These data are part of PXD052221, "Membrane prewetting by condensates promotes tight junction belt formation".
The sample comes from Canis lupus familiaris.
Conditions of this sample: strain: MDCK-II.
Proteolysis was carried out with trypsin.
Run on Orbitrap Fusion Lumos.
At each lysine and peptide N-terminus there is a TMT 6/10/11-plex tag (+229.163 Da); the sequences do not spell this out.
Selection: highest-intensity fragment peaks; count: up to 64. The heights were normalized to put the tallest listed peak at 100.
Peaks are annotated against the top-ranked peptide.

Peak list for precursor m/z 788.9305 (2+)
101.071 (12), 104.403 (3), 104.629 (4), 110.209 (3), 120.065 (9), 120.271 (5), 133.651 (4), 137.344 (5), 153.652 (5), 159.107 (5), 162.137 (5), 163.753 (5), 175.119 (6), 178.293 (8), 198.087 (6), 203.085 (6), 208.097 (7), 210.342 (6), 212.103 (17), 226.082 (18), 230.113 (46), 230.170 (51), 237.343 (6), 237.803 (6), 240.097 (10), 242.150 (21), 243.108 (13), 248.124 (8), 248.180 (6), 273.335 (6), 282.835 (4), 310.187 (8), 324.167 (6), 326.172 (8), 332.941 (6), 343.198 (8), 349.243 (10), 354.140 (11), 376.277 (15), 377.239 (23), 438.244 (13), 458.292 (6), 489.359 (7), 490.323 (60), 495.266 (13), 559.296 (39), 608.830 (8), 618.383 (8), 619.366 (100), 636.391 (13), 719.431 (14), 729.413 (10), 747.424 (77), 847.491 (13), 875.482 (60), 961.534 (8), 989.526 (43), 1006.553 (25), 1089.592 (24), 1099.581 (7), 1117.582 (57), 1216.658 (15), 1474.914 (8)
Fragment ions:
120.065 y1
248.124 y2
377.239 b1
490.323 b2
619.366 b3
747.424 b4
875.482 b5
989.526 b6
1117.582 b7
1216.658 b8
230.113 y2-H2O
343.198 y3-H2O
729.413 b4-H2O
1099.581 b7-H2O
349.243 a1
719.431 a4
847.491 a5
961.534 a6
1089.592 a7
242.150 internal LQ
243.108 internal QN
101.071 Imm-Q
230.170 tag ion
Putative peptide: FLEQQNQVLQT - high, 99%
Molecular formula: C67[13C]4H114N17[15N]O22 | Monoisotopic mass: 1575.8460 Da | Mass error: +0.3 ppm | Share of listed intensity explained: 66% | Bonds covered: 10 of 10 | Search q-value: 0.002 | Neutral mass: 1575.846 Da | Peptide ends: one end was not made by the enzyme